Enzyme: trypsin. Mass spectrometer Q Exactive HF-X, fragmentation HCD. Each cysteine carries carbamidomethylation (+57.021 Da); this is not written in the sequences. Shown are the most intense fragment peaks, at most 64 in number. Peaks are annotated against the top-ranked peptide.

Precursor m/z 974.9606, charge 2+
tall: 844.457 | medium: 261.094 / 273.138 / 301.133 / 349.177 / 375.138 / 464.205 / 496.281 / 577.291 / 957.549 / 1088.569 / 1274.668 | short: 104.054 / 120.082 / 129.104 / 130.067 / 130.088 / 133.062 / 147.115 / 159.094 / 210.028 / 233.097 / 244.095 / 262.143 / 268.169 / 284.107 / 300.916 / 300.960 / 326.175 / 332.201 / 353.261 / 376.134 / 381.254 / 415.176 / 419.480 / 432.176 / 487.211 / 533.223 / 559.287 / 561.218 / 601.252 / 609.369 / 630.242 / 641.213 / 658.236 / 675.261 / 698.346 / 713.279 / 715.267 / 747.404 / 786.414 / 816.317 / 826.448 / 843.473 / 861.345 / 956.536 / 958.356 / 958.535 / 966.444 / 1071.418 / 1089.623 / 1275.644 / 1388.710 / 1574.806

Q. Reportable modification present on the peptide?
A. Affirmative: deamidation on N13.

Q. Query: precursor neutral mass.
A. In daltons, 1947.907, from (m/z − 1.00728) × 2.

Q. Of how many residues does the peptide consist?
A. Number of residues: 16.

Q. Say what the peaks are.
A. 147.115 y_1 +K, 262.143 y_2 +D, 349.177 y_3 +S, 464.205 y_4 +N[Deamidated], 577.291 y_5 +I, 747.404 y_7 +GL, 844.457 y_8 +P, 957.549 y_9 +L, 1088.569 y_10 +M, 1274.668 y_11 +W, 1388.710 y_12 +N, 1574.806 y_13 +W, 261.094 b_2 +ME, 375.138 b_3 +N, 561.218 b_4 +W, 675.261 b_5 +N, 861.345 b_6 +W, 129.104 y_1-H2O, 130.088 y_1-NH3, 559.287 y_5-H2O, 826.448 y_8-H2O, 658.236 b_5-NH3, 233.097 a_2, 533.223 a_4, 966.444 precursor-NH3++, 244.095 int. EN, 268.169 int. LPG, 273.138 int. NW-CO, 301.133 int. NW, 381.254 int. LPGL, 415.176 int. NWN, 432.176 int. NWM, 496.281 int. PGLIN[Deamidated], 104.054 M immonium, 159.094 W immonium

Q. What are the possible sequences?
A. MENWNWMLPGLIN[Deamidated]SDK (prob. 99%)

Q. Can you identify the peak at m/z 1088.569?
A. m/z 1088.569 is due to y_10, that is, the last 10 residues (MLPGLINSDK), charge 1+.